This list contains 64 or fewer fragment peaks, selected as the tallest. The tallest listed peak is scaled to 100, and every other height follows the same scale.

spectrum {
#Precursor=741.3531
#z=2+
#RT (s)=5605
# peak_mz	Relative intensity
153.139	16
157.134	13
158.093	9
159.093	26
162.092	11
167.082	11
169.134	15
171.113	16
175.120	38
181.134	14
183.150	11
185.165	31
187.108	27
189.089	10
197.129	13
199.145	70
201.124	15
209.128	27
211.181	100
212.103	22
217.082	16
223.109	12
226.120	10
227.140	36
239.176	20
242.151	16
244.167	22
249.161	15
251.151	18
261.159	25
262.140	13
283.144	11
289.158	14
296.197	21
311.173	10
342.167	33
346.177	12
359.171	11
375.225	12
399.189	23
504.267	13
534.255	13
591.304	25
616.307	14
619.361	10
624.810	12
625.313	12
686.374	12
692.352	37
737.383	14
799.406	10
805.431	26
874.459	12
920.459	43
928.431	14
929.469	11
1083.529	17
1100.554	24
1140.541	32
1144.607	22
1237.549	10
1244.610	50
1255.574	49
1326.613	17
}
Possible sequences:
1. (ac)-LADGYDLTSELDK - favoured
Precursor neutral mass: 1480.692 Da
Interpreted peaks: y2 262.140; y3 375.225; y4 504.267; y5 591.304; y6 692.352; y7 805.431; y8 920.459; y9 1083.529; y10 1140.541; y11 1255.574; y12 1326.613; b2 227.140; b3 342.167; b4 399.189; b2-H2O 209.128; a2 199.145

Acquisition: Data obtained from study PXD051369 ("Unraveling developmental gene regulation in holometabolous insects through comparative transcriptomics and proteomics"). The sample was sourced from Bombyx mori. Sample conditions: material: whole animal; time: egg, freshly laid (white); stage: egg. The proteins underwent trypsin digestion. Data were collected with HCD fragmentation on Orbitrap Exploris 480.